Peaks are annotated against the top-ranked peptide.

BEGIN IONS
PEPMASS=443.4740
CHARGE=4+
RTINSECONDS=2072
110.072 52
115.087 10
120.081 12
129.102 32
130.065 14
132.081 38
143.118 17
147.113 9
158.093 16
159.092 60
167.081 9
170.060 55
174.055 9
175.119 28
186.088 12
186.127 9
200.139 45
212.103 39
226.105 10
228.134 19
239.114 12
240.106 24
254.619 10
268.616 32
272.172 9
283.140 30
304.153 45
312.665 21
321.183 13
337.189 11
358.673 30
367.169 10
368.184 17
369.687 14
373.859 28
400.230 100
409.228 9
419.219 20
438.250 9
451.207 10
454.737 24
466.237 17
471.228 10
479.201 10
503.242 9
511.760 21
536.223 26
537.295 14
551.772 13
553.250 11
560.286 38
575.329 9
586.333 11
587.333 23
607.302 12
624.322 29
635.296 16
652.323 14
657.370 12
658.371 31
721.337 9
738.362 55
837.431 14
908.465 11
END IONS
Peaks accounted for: 175.12: y1, 400.23: y3, 537.30: y4, 624.32: y5, 312.67: y5²⁺, 738.36: y6, 369.69: y6²⁺, 837.43: y7, 419.22: y7²⁺, 908.47: y8, 454.74: y8²⁺, 511.76: y9²⁺, 560.29: y10²⁺, 373.86: y10³⁺, 553.25: b5, 652.32: b6, 158.09: y1-NH3, 607.30: y5-NH3, 304.15: y5-NH3²⁺, 721.34: y6-NH3, 503.24: y9-NH3²⁺, 551.77: y10-NH3²⁺, 186.09: NA internal, 212.10: PN internal, 239.11: TH internal, 283.14: PNA internal, 110.07: immonium H, 159.09: immonium W
Best candidate: WATHGVPNAVNSHPQR 99%
PTMs: none
Elemental formula: C77H115N27O22
Monoisotopic mass: 1769.8710 Da
Explained intensity: 54%
Cleavages seen: 10 of 15
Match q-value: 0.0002
From protein: Glutamine--fructose-6-phosphate aminotransferase [isomerizing] 2 (Gfpt2, Q9Z2Z9)
Residues whose order the peaks leave open: W1-G5, P14-Q15

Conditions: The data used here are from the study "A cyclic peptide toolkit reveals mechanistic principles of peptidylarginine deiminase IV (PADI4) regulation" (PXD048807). Sample origin: Mus musculus. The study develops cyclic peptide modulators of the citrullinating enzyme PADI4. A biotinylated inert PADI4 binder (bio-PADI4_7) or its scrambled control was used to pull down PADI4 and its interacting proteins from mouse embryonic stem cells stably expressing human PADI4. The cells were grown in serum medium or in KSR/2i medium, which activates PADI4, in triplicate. Recorded for this sample: strain: E14 mouse embryonic stem cells; material: cell lysate; genotype: stable expression of human PADI4; extract: cyclic peptide pull-down. Protease for the digest: trypsin. The fragmentation method was HCD, and the measurements were made on Q Exactive.